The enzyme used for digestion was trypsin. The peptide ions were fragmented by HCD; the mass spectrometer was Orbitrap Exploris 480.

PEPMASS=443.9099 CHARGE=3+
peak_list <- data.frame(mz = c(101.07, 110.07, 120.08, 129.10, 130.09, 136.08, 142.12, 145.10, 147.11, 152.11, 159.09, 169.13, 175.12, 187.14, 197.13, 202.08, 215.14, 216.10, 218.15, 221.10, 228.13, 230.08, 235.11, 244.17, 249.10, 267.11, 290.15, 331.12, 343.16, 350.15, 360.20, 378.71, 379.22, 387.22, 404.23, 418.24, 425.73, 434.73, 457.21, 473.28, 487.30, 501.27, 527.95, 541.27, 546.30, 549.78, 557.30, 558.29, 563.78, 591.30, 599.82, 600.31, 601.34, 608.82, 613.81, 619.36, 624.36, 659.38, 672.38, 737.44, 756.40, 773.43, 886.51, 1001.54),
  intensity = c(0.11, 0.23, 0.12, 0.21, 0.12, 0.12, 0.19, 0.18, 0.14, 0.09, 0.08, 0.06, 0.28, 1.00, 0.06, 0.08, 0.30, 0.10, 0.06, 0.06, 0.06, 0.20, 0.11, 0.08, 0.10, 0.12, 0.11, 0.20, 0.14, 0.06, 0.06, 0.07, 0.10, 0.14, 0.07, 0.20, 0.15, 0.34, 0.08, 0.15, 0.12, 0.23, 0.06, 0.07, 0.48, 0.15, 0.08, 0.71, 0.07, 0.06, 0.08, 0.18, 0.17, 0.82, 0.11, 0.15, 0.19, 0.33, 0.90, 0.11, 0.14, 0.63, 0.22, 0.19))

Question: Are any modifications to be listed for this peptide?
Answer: No, nothing to report.

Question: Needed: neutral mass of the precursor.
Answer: From (m/z − 1.00728) × 3 we get 1328.708 Da.

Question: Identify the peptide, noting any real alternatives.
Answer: LTNDLNIQKDR (confidence 0.99)

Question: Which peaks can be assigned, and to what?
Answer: [(187.14, "a_2"), (608.82, "y_10++"), (558.29, "y_9++"), (773.43, "y_6"), (546.30, "y_4"), (659.38, "y_5"), (215.14, "b_2"), (175.12, "y_1"), (501.27, "y_8++"), (886.51, "y_7"), (331.12, "int TND"), (230.08, "int ND"), (418.24, "y_3"), (1001.54, "y_8"), (600.31, "y_10-NH3++"), (549.78, "y_9-NH3++"), (756.40, "y_6-NH3"), (387.22, "y_6++"), (343.16, "int NDL"), (290.15, "y_2"), (101.07, "Q immonium"), (216.10, "int TN"), (202.08, "int ND-CO"), (599.82, "y_10-H2O++"), (557.30, "b_5"), (457.21, "int NDLN"), (197.13, "b_2-H2O"), (228.13, "int LN")]

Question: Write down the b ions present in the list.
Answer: b2 and b5.

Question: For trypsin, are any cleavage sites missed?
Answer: 1, on the C-terminal side of K9.

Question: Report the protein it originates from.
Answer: Chaperone protein HtpG (Celly_0492, F0R9Z8, Cellulophaga lytica), residues 288 to 298.